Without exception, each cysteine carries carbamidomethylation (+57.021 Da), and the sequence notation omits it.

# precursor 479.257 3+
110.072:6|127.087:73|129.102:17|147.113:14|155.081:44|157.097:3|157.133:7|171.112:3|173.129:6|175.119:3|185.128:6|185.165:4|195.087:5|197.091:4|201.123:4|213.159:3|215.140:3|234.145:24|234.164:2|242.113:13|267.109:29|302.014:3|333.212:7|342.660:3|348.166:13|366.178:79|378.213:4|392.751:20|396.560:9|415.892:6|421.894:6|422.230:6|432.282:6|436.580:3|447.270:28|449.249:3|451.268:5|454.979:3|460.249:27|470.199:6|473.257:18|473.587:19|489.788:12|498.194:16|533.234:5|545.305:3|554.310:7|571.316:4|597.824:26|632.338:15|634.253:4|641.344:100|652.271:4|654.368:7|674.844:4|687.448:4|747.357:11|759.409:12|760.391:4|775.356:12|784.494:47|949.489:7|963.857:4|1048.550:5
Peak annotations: {"y1 +K": 147.113, "y2 +S": 234.145, "y3 +V": 333.212, "y4 +V": 432.282, "y7 +AAL": 687.448, "y8 +P": 784.494, "y8++": 392.751, "y10++ +GH": 489.788, "y11++ +E": 554.310, "y12++ +S": 597.824, "y13++ +S": 641.344, "y14+++ +P": 460.249, "b2 +GP": 155.081, "b3 +S": 242.113, "b7": 652.271, "y1-H2O": 129.102, "y11-H2O++": 545.305, "y13-H2O++": 632.338, "b7-H2O": 634.253, "a2": 127.087, "prec-H2O+++": 473.257, "prec-NH3+++": 473.587, "AL-CO internal": 157.133, "AL internal": 185.128, "LV-CO internal": 185.165, "GH internal": 195.087, "LV internal": 213.159, "imm(H)": 110.072}
Peptide call: GPSSEGHPAALVVSK - high
Modifications: none; Intensity explained: 62%; Cleavages seen: 11 of 14; Protein: Protein FAM234B (FAM234B, A2RU67); Residues the ladder does not order: G6-H7, A9-L11

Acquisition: Sampled organism(s): Homo sapiens. Ion dissociation was performed by HCD.